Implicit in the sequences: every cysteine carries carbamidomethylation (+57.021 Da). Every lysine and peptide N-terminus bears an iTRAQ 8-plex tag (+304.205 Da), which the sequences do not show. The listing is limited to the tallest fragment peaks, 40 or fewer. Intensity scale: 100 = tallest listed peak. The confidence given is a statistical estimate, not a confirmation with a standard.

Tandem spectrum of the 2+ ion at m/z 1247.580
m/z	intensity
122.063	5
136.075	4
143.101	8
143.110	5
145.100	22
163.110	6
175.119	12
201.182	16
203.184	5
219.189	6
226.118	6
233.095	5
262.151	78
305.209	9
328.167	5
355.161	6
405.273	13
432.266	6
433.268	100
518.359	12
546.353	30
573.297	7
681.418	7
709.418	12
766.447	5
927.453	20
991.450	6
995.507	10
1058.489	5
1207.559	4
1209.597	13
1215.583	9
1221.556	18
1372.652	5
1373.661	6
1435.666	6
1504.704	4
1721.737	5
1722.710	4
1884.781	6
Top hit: QIYGNDVDYMPQEM[Oxidation]LDSR [0.95]
Chemical formula: C99[13C]7H164N27[15N]O37S2
Calculated monoisotopic mass: 2493.1459 Da
Explained intensity: 78%
Cleavages seen: 10 of 17
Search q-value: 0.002
Organism: Penaeus vannamei
Measured neutral mass: 2493.145 Da
Identified fragments: b1 (433.268), y2 (262.151), b2 (546.353), y8-64 (927.453), y10-64 (1221.556), b8 (1209.597), a1 (405.273), a2 (518.359), y1 (175.119), b3 (709.418), b6 (995.507), parent-64(2+) (1215.583), cleaved tag (305.209), y5-64 (573.297), a3 (681.418), int PQE (355.161), y8 (991.450), b9+i (1373.661), int PQ (226.118), y9-64 (1058.489), y15-64 (1721.737), b9 (1372.652), b4 (766.447), Y immonium (136.075)

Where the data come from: Taxonomy: Penaeus vannamei. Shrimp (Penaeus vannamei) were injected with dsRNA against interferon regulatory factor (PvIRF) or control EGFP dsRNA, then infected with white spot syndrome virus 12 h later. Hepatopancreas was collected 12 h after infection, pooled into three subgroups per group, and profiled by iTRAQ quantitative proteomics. Experimental condition: material: hepatopancreas; treatment: white spot syndrome virus infection; time: 12 h post infection. Protease for the digest: trypsin. Instrument of acquisition: Q Exactive HF.